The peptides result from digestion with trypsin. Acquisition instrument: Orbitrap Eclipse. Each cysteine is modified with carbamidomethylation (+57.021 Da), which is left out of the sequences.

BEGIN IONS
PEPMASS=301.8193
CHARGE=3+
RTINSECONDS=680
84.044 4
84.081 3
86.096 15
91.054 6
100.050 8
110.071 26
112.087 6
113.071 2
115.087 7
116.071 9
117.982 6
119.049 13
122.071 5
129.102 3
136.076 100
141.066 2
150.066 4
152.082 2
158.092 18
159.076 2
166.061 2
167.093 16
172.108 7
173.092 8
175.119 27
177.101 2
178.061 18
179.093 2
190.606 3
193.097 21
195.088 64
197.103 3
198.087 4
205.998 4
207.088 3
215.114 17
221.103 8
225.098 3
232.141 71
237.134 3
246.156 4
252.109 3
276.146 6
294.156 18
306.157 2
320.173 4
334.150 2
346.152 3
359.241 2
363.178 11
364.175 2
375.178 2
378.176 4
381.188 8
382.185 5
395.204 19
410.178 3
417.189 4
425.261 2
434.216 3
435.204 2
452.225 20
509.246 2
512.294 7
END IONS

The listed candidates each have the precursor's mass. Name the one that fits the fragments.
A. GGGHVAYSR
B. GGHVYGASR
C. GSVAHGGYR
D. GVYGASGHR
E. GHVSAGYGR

E fits best. The b and y ion matches total 2 for A, 3 for B, 4 for C, 1 for D and 8 for E.

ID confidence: very high, 99%
Assignments:
175.119,y1
232.141,y2
395.204,y3
195.088,b2
294.156,b3
381.188,b4
452.225,b5
509.246,b6
158.092,y1-NH3
215.114,y2-NH3
378.176,y3-NH3
435.204,y4-NH3
276.146,b3-H2O
363.178,b4-H2O
434.216,b5-H2O
167.093,a2
141.066,internal SA-H2O
159.076,internal SA
237.134,internal HV
110.071,H immonium
112.087,R-NH3 immonium
136.076,Y immonium